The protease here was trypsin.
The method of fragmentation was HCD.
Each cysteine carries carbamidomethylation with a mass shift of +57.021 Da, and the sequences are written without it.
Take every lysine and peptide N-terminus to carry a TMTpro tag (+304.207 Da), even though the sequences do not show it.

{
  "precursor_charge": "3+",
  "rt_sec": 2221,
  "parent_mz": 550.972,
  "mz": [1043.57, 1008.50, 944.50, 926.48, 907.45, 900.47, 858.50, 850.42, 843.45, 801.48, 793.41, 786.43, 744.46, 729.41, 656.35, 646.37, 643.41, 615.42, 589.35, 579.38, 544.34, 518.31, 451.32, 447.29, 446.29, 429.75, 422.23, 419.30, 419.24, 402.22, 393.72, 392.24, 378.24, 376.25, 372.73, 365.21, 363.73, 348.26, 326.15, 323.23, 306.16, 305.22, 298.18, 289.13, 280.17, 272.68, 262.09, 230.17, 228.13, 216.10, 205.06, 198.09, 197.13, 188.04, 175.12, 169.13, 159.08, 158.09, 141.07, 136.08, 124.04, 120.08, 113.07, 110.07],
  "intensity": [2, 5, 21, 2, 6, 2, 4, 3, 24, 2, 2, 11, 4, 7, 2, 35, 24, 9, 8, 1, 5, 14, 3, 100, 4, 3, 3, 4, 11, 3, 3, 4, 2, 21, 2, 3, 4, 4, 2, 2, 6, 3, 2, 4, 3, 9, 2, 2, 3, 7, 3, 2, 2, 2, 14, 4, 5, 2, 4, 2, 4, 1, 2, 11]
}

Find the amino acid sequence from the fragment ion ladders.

The neutral mass is 1649.894 Da for the 3+ precursor at m/z 550.972.

The y series goes from the C-terminus, and its starting value is water plus a proton (19.018):
y1 175.12: +156.10 = R
y2 306.16: +131.04 = M
y3 419.24: +113.08 = L/I
y4 518.31: +99.07 = V
y5 589.35: +71.04 = A
y6 646.37: +57.02 = G
y7 793.41: +147.04 = M(+15.99)
y8 850.42: +57.01 = G
y9 907.45: +57.03 = G
y10 1008.50: +101.05 = T
Beyond the last y ion, up to the whole peptide (MH+): 642.40 = an unassigned stretch

b series, read from the N-terminus, beginning at a proton (1.007):
b1 376.25: +375.24 = A with the terminal +304.21
b2 447.29: +71.04 = A
b3 544.34: +97.05 = P
b4 643.41: +99.07 = V
b5 744.46: +101.05 = T
b6 801.48: +57.02 = G
b7 858.50: +57.02 = G

The matching peptide is AAPVTGGM(ox)GAVLMR; 1649.892 Da is its calculated mass. The masses do not tell L from I, so that choice is not read from the ladders.

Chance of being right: 99%
Fragment matches:
141.07  int(TG-H2O)
158.09  y1-NH3
159.08  int(TG)
169.13  int(PV-CO)
175.12  y1
197.13  int(PV)
198.09  int(TGG-H2O)
205.06  int(GM(ox))
216.10  int(TGG)
228.13  int(GAV)
262.09  int(GGM(ox))
280.17  int(PVT-H2O)
289.13  y2-NH3
298.18  int(PVT)
305.22  intact tag
306.16  y2
348.26  a1
376.25  b1
402.22  y3-NH3
419.24  y3
419.30  a2
447.29  b2
518.31  y4
544.34  b3
589.35  y5
615.42  a4
643.41  b4
646.37  y6
729.41  y7-CH4SO
744.46  b5
786.43  y8-CH4SO
793.41  y7
801.48  b6
843.45  y9-CH4SO
850.42  y8
858.50  b7
907.45  y9
944.50  y10-CH4SO
1008.50  y10
1043.57  y11-CH4SO